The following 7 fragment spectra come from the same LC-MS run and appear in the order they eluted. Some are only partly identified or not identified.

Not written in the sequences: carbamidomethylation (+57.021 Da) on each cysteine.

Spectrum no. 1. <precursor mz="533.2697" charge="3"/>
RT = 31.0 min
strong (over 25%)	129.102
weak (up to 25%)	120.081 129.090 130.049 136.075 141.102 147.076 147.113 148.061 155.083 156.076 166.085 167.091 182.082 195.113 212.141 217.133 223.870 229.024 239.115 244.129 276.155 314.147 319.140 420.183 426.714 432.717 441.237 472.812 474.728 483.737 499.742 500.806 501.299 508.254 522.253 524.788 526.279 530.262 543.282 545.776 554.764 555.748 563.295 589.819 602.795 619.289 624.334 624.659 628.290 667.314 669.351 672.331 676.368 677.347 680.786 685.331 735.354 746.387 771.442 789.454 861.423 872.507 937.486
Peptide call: KTLEQHDNIVTHY (confident)
Assigned peaks: y1 (182.082); y2 (319.140); y3 (420.183); y6 (746.387); y7 (861.423); y8++ (499.742); y10++ (628.290); y12++ (735.354); b7++ (426.714); b8++ (483.737); b10++ (589.819); y9-H2O++ (554.764); y10-H2O++ (619.289); b2-H2O (212.141); b8-H2O++ (474.728); LEQH internal (508.254); immonium Y (136.075)

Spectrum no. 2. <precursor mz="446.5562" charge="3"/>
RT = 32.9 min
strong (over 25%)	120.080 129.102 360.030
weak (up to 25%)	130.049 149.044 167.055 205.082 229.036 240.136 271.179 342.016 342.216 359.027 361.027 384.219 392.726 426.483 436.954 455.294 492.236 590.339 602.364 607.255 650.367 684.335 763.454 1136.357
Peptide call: KNVIFEDEEKS (confident)
Assigned peaks: y4 (492.236); y5 (607.255); b3 (342.216); b4 (455.294); b5 (602.364); immonium F (120.080)

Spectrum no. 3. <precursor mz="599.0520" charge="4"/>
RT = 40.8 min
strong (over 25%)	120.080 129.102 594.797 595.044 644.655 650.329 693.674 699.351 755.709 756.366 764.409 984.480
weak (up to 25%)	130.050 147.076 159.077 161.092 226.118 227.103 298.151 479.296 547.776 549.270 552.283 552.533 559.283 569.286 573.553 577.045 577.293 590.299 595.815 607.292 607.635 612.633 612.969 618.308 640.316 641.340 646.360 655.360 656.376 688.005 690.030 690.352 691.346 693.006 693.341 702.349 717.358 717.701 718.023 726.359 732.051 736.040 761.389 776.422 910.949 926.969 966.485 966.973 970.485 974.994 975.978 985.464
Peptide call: KDACLREAVAHENNRALFHAA (fairly confident)
Assigned peaks: y2 (161.092); y3 (298.151); y11++ (640.316); y18+++ (693.674); y19+++ (717.358); y20+++ (755.709); b16+++ (612.633); b17++ (974.994); b17+++ (650.329); b18+++ (699.351); b2-H2O (226.118); b2-NH3 (227.103); b6-H2O (726.359); b10-NH3++ (549.270); b17-NH3++ (966.485); precursor-NH3++++ (594.797); immonium F (120.080); precursor-NH3++++ 13C (595.044); b16+++ 13C (612.969)

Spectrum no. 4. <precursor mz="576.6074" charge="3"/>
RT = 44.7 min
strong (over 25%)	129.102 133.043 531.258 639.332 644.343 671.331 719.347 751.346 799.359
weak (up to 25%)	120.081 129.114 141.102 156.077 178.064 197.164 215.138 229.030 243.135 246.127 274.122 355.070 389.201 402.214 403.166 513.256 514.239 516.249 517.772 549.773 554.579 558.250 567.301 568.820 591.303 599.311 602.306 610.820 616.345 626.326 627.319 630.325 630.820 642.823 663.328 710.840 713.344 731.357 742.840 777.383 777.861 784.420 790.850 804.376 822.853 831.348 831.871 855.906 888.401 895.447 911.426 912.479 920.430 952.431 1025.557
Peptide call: KDSLEASPVLEDNSSH (fairly confident)
Assigned peaks: y1 (156.077); y14++ (742.840); b7 (731.357); b12++ (642.823); b6-H2O (626.326); b7-H2O (713.344); b15-H2O++ (777.861)
Probable second peptide in the scan: KCIELCCGSVKEM[+15.9949]RERYA [z=4] - b3 (402.214); b4 (531.258); b5 (644.343); b6 (804.376)

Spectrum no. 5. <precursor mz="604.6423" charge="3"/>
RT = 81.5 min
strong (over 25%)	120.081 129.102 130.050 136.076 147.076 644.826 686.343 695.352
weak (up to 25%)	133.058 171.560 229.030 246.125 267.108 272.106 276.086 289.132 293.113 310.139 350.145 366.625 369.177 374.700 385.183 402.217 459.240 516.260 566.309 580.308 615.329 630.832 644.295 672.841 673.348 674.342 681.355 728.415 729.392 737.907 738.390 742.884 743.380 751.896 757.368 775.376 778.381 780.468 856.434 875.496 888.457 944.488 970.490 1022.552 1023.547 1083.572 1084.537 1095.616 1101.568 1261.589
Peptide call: KCIGGVIFFHETLYQ (confident)
Assigned peaks: y1 (147.076); y2 (310.139); b2 (289.132); b3 (402.217); b4 (459.240); b5 (516.260); b6 (615.329); b7 (728.415); b9 (1022.552); b10++ (580.308); b11++ (644.826); b12++ (695.352); b13++ (751.896); y1-NH3 (130.050); y2-NH3 (293.113); b2-NH3 (272.106); b12-H2O++ (686.343); b13-H2O++ (742.884); b13-NH3++ (743.380); HE internal (267.108); immonium F (120.081); immonium Y (136.076); b9 13C (1023.547)

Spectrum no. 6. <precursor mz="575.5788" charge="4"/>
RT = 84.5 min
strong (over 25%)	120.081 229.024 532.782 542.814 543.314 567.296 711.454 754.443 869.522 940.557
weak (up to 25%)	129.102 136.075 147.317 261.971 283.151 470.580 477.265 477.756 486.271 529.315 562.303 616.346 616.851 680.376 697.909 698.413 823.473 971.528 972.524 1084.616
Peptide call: KKFTPNPSAIFQASAPRILNV (fairly confident)
Assigned peaks: y6 (711.454); y8 (869.522); y9 (940.557); b2++ (129.102); b9 (971.528); b9++ (486.271); b10 (1084.616); b10++ (542.814); b11++ (616.346); b12++ (680.376); b9-H2O++ (477.265); b9-NH3++ (477.756); immonium F (120.081); b10++ 13C (543.314); b11++ 13C (616.851)

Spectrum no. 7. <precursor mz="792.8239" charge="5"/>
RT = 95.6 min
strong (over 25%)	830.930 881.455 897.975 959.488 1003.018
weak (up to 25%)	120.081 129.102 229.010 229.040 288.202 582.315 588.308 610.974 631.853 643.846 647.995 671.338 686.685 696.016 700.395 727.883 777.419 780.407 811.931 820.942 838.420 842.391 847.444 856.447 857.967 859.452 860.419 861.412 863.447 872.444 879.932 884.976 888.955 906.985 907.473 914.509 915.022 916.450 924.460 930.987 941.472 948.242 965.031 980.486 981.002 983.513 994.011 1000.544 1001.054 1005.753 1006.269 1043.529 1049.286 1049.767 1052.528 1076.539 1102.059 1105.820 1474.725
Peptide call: KDRVKSLQTDSSNTDTALATLEEALSEKERIIERL (tentative)
Assigned peaks: y2 (288.202); y14++ (857.967); y15++ (914.509); y16++ (965.031); y17++ (1000.544); b15++ (838.420); b16++ (888.955); b17++ (924.460); b18++ (981.002); b16-H2O++ (879.932); y17++ 13C (1001.054)

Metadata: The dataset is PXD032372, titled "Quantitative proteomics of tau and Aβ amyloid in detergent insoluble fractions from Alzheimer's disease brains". Organism of origin: Homo sapiens. Sarkosyl-insoluble pellets from frontal cortex of Alzheimer's disease brains were analysed by quantitative proteomics to measure amyloid-beta and tau peptides and their modifications. All runs are from AD brains; there is no control group. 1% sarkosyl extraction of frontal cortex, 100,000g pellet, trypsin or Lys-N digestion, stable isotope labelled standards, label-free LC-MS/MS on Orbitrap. Sample conditions: material: frontal cortex; clinical group: Alzheimer's disease. Digestion of the proteins employed Lys-N. Instrument used: Orbitrap Eclipse. Fragmentation used: HCD.